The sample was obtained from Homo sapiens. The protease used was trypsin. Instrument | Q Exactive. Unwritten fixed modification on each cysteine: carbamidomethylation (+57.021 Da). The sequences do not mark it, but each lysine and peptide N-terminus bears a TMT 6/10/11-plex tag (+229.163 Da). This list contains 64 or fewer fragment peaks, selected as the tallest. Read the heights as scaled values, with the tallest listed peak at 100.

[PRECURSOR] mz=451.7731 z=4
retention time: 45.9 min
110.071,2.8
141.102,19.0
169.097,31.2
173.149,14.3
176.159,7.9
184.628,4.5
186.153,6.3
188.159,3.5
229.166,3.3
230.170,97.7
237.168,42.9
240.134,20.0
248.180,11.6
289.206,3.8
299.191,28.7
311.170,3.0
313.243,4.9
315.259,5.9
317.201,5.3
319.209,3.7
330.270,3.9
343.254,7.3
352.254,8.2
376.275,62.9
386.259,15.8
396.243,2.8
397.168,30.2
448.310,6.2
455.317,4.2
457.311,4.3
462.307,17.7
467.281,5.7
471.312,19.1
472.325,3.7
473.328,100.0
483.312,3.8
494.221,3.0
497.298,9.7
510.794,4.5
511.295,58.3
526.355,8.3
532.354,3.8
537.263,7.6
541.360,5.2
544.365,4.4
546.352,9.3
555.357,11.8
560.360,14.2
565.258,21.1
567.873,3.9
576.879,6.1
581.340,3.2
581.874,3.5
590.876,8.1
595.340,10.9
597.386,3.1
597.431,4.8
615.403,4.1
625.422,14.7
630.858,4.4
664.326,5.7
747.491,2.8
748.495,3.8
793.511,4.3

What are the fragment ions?
y1 376.275, y2 473.328, y2^2 237.168, y3 544.365, y4 615.403, b1 397.168, b2 494.221, b3 565.258, b4 664.326, b5^2 511.295, b7^2 595.340, b8^2 630.858, y2-H2O 455.317, y3-H2O 526.355, b2-H3PO4 396.243, b3-H3PO4 467.281, b5-H3PO4^2 462.307, b7-H3PO4^2 546.352, b8-H3PO4^2 581.874, a3 537.263, int PA-CO 141.102, int PA 169.097, int PAA 240.134, int PAAA 311.170, int PAVK 625.422, int PAVKPA 793.511, cleaved tag 230.170

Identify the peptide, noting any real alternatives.
1. S(ph)PAVKPAAAPK: almost certain, 99%

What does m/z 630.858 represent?
The peak at m/z 630.858 comes from b8^2, that is, the first 8 residues (SPAVKPAA), charge 2+.

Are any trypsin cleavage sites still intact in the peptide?
It has none.

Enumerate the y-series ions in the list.
y1, y2, y3 and y4.

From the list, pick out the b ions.
b1, b2, b3, b4, b5, b7 and b8.